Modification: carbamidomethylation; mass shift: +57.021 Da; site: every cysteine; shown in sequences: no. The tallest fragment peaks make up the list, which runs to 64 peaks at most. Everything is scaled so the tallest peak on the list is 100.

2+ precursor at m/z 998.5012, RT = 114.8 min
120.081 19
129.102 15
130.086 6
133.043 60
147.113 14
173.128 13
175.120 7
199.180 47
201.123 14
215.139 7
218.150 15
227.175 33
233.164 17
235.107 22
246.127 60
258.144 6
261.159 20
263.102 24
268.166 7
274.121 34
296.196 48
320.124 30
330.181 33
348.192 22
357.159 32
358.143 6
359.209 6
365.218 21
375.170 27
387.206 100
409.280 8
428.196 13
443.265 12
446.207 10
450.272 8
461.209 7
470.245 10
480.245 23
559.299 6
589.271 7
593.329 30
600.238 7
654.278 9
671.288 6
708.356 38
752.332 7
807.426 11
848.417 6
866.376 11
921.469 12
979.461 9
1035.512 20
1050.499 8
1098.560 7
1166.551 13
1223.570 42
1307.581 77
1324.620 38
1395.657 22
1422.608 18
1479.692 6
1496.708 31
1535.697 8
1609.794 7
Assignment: LICITATGMNNVDLDFAK, 0.99
Modifications: only the fixed ones; Mass error: +3.7 ppm; Matched intensity: 67%; Observed mass: 1994.988 Da; Order taken from the database: none
Peak annotations: b(3) (387.206) | int IC-CO (246.127) | imm. C(cam) (133.043) | a(2) (199.180) | y(11) (1223.570) | y(12) (1324.620) | y(6) (708.356) | int IC (274.121) | b(2) (227.175) | int CIT-H2O (357.159) | y(14) (1496.708) | y(5) (593.329) | int CIT (375.170) | int DF (263.102) | y(4) (480.245) | y(3)-NH3 (348.192) | y(13) (1395.657) | int DF-CO (235.107) | y(3) (365.218) | y(9) (1035.512) | imm. F (120.081) | y(2) (218.150) | y(1)-H2O (129.102) | y(2)-NH3 (201.123) | y(1) (147.113) | y(10) (1166.551) | y(8) (921.469) | y(7) (807.426) | int CITA (446.207) | y(15) (1609.794) | int IT (215.139) | y(1)-NH3 (130.086) | a(3) (359.209) | y(14)-NH3 (1479.692)

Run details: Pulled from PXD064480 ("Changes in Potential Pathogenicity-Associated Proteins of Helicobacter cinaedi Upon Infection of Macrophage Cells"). The sample was obtained from Helicobacter cinaedi CCUG 18818 = ATCC BAA-847. Experimental condition: strain: ATCC BAA-847. Protein digestion was performed with trypsin. Spectra were acquired on Q Exactive HF.